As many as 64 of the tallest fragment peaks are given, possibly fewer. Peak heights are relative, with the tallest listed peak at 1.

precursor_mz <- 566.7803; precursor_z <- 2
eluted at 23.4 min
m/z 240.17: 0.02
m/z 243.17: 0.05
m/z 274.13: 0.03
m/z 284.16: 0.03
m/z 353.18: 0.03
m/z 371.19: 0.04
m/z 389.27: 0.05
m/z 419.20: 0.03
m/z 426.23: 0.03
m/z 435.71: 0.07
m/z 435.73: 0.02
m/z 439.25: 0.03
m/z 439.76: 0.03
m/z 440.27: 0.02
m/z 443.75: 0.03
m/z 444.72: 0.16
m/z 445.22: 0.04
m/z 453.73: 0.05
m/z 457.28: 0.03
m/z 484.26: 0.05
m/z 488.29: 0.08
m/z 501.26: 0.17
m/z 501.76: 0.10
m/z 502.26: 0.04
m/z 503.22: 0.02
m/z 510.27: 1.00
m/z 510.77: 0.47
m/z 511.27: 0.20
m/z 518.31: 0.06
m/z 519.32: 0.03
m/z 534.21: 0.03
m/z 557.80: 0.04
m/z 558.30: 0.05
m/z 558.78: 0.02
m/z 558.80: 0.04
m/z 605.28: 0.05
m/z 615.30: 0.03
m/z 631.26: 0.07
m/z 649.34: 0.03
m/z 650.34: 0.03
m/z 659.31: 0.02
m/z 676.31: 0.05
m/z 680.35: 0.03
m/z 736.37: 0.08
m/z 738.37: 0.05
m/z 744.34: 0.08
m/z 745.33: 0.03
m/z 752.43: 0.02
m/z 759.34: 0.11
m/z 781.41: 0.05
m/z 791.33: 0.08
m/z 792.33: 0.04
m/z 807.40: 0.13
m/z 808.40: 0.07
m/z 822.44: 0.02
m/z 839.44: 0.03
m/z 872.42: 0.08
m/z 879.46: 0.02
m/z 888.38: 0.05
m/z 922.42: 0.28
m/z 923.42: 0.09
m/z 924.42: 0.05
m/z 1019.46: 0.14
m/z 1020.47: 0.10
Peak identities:
y3	389.27
y4	518.31
y5	649.34
y6	736.37
y7	807.40
y8	922.42
y9	1019.46
y9++	510.27
b5	484.26
b6	615.30
b7	744.34
b8	872.42
y2-H2O	243.17
y3-H2O	371.19
y5-H2O	631.26
b7 isotope	745.33
y7 isotope	808.40
y8 isotope	923.42
y9 isotope	1020.47
Peptide candidates: {"LPDASMEKEL": "confident, 99%"}
Mods: none
Elemental formula: C48H81N11O18S
Matched intensity: 48%
Source protein: Interphotoreceptor matrix proteoglycan 2 (IMPG2, Q9BZV3)
Observed mass: 1131.546 Da
Residues whose order the peaks leave open: E9-L10

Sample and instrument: Organism of origin: Homo sapiens. Proteogenomic atlas of the healthy human neural retina, combining long-read RNA sequencing, whole-genome sequencing and shotgun proteomics to find novel transcript and protein isoforms. Neural retina from three donors without visual impairment was digested with several proteases to maximise coverage and searched against a custom database of predicted novel open reading frames. Conditions of this sample: material: neural retina; clinical group: healthy (no visual impairment). Enzyme: chymotrypsin. Acquisition was done on timsTOF Pro 2. Fragment masses are of low resolution, good to about 0.5 m/z.